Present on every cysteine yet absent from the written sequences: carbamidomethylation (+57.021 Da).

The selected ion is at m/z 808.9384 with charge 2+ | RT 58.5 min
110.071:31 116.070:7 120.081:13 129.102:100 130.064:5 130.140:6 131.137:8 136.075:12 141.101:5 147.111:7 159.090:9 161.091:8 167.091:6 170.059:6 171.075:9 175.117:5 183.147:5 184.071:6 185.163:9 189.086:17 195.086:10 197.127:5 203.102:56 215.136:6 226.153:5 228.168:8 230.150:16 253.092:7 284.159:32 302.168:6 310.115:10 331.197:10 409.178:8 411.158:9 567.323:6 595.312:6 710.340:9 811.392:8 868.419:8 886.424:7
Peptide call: STLVGHDTFTKVKPS (near certain)
Calculated mass: 1615.8570 Da
Explained intensity: 60%
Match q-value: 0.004
Protein match: Streptavidin (P22629)
Taxon: Streptomyces avidinii
Observed mass: 1615.862 Da
Peptide ends: one end was not made by the enzyme
Order not shown by the fragments: S1-T2, V4-H6, F9-V12, P14-S15
Explained peaks: H immonium = 110.071; F immonium = 120.081; a2 = 161.091; int GH-CO = 167.091; b2-H2O = 171.075; b2 = 189.086; int GH = 195.086; int TL-H2O = 197.127; y2 = 203.102; int TL = 215.136; int KP = 226.153; int KV = 228.168; int TK = 230.150; int HD = 253.092; b3-H2O = 284.159; b3 = 302.168; int GHD = 310.115; y3 = 331.197; int VGHD = 409.178; int GHDT = 411.158; a6 = 567.323; b6 = 595.312; b7 = 710.340; b8 = 811.392

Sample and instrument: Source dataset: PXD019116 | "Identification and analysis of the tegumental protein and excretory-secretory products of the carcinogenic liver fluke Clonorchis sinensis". Organisms in this study: Rattus norvegicus and Clonorchis sinensis. Digested with trypsin. Instrument for these spectra: LTQ Orbitrap Elite.